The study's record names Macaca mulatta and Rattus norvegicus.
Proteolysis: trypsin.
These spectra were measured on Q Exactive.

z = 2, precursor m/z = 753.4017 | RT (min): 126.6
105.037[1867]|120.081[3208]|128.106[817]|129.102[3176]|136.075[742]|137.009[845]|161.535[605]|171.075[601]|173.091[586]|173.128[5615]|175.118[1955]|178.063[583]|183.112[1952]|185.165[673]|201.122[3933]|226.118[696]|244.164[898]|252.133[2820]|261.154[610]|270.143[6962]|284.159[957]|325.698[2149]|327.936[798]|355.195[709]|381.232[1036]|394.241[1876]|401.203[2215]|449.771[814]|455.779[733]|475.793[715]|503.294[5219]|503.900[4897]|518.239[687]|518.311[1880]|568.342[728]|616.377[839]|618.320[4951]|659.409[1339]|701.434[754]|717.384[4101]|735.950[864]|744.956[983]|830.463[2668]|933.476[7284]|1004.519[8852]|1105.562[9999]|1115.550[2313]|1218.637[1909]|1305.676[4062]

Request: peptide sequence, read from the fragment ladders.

Converting the precursor at m/z 753.4017 (2+) to neutral mass gives 1504.789 Da.

y-ion ladder, read starting at the C-terminus, from H2O plus a proton (19.018):
y1 175.118: +156.100 = R
y 503.294: +328.176 = an unassigned stretch
y 618.320: +115.026 = D
y 717.384: +99.064 = V
y 830.463: +113.079 = L/I
y 933.476: +103.013 = C
y 1004.519: +71.043 = A
y 1105.562: +101.043 = T
y 1218.637: +113.075 = L/I
y 1305.676: +87.039 = S
The gap from the last y ion to the whole peptide (MH+) is 200.12, which corresponds to a gap that could be L/I + S, or T + V

That gives [200.12]SLTACLVD[328.176]R; these steps do not settle the rest. L = Leu or Ile.

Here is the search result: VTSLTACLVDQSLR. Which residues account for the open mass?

200.12: VT, 200.116 by calculation
328.176: QSL, 328.175 by calculation
Total: 1504.792 Da calculated, 1504.789 Da from the precursor.

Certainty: near certain
Ion assignments: 173.091 -> TA internal | 173.128 -> a2 | 175.118 -> y1 | 183.112 -> b2-H2O | 201.122 -> b2 | 270.143 -> b3-H2O | 503.294 -> y4 | 618.320 -> y5 | 717.384 -> y6 | 830.463 -> y7 | 933.476 -> y8 | 1004.519 -> y9 | 1105.562 -> y10 | 1218.637 -> y11 | 1305.676 -> y12